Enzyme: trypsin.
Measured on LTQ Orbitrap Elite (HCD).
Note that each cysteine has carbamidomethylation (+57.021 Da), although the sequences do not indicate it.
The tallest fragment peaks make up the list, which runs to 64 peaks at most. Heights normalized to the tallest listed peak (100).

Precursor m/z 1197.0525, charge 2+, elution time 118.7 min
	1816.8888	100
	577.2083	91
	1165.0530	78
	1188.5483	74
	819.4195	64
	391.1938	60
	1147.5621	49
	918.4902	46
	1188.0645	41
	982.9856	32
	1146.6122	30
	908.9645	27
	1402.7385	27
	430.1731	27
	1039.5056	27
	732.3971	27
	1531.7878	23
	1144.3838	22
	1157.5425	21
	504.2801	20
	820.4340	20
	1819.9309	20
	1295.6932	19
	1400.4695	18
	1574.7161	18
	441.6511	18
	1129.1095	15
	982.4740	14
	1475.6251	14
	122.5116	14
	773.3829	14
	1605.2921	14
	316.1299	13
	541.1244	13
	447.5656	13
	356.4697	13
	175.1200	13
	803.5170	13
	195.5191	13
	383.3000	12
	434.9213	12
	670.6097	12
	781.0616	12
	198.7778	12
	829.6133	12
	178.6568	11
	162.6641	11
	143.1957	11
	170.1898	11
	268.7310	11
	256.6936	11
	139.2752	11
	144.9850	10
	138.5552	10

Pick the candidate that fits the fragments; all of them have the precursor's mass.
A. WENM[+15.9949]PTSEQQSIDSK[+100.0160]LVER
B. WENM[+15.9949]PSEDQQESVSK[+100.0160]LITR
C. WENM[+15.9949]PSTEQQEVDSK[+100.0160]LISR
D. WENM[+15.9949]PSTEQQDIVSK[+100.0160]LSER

Select D (WENM[+15.9949]PSTEQQDIVSK[+100.0160]LSER).

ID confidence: very high
Annotation: y1 (175.1200), b2 (316.1299), y3 (391.1938), b3 (430.1731), y4 (504.2801), b4 (577.2083), y5 (732.3971), y6 (819.4195), y15++ (908.9645), y7 (918.4902), y16++ (982.4740), y17++ (1039.5056), y9 (1146.6122), precursor-CH4SO++ (1165.0530), precursor-H2O++ (1188.0645), precursor-NH3++ (1188.5483), y11 (1402.7385), b12 (1475.6251), y12 (1531.7878), b13 (1574.7161), y15 (1816.8888)